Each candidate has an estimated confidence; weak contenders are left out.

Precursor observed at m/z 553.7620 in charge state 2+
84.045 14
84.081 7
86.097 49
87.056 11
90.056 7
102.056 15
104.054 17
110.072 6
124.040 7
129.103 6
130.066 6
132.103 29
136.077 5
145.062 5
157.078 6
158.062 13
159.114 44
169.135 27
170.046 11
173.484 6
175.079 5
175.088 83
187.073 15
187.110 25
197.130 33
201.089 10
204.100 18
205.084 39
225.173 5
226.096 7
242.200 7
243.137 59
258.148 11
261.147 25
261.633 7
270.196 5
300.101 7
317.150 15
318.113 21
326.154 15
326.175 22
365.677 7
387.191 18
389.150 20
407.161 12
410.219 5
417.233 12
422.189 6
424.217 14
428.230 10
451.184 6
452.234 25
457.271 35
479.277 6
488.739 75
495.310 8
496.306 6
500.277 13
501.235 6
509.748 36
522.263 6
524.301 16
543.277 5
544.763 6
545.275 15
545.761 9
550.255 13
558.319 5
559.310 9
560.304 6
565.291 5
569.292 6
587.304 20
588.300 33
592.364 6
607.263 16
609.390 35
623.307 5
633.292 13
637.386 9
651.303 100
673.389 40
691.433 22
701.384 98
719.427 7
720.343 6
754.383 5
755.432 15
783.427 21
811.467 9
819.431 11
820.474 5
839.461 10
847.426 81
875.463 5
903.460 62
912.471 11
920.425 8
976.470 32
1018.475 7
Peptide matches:
1. SVAEINGTMNA | 0.90
Calculated monoisotopic mass: 1105.5074 Da | Mass error: +1.9 ppm | Bond coverage: 6 of 10 | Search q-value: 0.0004 | Residues whose order the peaks leave open: S1-V2, N6-M9
Peak labels: 84.045 (Imm-E-H2O), 86.097 (Imm-L/I), 87.056 (Imm-N), 90.056 (y1+), 102.056 (Imm-E), 104.054 (Imm-M), 159.114 (a2+), 187.073 (y2-NH3+), 187.110 (b2+), 204.100 (y2+), 258.148 (b3+), 318.113 (y3-NH3+), 387.191 (b4+), 500.277 (b5+), 544.763 (p-H2O++), 720.343 (y7+), 754.383 (b8-H2O+), 920.425 (y9+)

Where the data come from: The biological material was derived from Homo sapiens. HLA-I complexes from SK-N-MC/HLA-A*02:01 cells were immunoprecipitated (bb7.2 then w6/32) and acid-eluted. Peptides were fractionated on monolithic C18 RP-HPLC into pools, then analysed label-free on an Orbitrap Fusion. Conditions of this sample: run type: fraction series; strain: SK-N-MC expressing HLA-A*02:01; material: cells; health: Ewing sarcoma; treatment: interferon gamma; dose: 100 IU/mL; time: 24 h; extract: HLA class I peptides (bb7.2 immunoprecipitation); fraction: 3. Digestion protocol: none (no protease). Acquisition details: instrument Orbitrap Fusion, fragmentation HCD.